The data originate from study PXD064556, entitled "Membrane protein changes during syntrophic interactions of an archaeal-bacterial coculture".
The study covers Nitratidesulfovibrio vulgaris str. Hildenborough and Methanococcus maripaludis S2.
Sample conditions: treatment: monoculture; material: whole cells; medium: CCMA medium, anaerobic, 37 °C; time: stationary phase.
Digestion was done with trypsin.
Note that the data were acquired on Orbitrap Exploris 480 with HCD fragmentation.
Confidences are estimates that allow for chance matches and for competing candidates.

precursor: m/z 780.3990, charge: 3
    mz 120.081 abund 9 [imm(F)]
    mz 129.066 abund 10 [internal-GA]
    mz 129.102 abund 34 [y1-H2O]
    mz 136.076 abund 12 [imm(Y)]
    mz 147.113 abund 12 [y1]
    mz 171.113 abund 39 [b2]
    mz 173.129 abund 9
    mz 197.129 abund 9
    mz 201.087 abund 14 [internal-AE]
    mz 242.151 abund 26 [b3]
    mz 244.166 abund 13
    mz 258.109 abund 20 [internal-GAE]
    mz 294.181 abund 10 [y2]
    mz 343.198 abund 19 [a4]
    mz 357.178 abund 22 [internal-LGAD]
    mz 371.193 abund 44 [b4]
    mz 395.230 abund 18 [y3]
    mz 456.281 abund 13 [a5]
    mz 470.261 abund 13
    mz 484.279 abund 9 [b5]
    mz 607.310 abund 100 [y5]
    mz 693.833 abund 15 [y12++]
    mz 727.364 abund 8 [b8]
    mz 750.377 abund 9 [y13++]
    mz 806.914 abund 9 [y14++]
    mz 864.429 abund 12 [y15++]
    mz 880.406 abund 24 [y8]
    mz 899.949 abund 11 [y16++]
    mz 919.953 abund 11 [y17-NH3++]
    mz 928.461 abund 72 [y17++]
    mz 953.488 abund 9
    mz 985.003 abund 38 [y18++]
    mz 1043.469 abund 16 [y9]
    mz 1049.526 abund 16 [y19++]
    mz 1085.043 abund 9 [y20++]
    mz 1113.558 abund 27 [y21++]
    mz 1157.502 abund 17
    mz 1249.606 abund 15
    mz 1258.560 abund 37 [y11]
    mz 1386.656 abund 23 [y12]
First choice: LGAELGADIIKTNYTGDPDTFK, 99%
Mods: none
Calculated mass: 2338.1693 Da
Error: +2.5 ppm
Explained intensity: 90%
Backbone bonds with an ion: 17 of 21
Protein match: 2-amino-3,7-dideoxy-D-threo-hept-6-ulosonate synthase (aroA', Q6LZE3)
Position in protein: 174-195
Organism: Methanococcus maripaludis
Precursor neutral mass: 2338.175 Da
Order taken from the database: T12-N13, T15-D17, P18-D19